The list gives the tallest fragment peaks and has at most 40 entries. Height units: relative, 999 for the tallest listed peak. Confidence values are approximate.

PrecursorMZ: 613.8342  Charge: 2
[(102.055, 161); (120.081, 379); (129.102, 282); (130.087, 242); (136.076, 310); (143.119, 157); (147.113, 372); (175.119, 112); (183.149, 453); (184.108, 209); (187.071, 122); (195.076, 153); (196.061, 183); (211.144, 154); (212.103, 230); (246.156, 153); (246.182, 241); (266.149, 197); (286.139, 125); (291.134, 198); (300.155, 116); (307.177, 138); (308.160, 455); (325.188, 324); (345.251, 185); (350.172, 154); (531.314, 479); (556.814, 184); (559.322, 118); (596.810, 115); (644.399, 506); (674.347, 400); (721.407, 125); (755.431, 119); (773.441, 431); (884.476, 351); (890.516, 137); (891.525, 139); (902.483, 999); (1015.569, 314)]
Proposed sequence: NPIEEIGEVVK (high)
Calculated mass: 1225.6554 Da; Precursor error: -1.3 ppm; Explained intensity: 72%; Cleavages seen: 9 of 10; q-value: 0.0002; Stretches of unproven order: G7-E8
Interpreted peaks:
y1 +K	147.113
y2 +V	246.182
y3 +V	345.251
y5 +GE	531.314
y6 +I	644.399
y7 +E	773.441
y8 +E	902.483
y9 +I	1015.569
y10^2 +P	556.814
b2 +NP	212.103
b3 +I	325.188
y1-18	129.102
y1-17	130.087
y7-18	755.431
y8-18	884.476
b2-17	195.076
b3-18	307.177
b3-17	308.160
a2	184.108
internal PI-28	183.149
internal GE	187.071
internal PI	211.144
internal GEV	286.139
internal EIG	300.155
imm E	102.055

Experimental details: Taxon: Clostridioides difficile 630. Recorded for this sample: strain: 630; material: spores; extract: total spore proteins, urea 8 M. The peptides result from digestion with trypsin. Data were collected with HCD fragmentation on Q Exactive HF.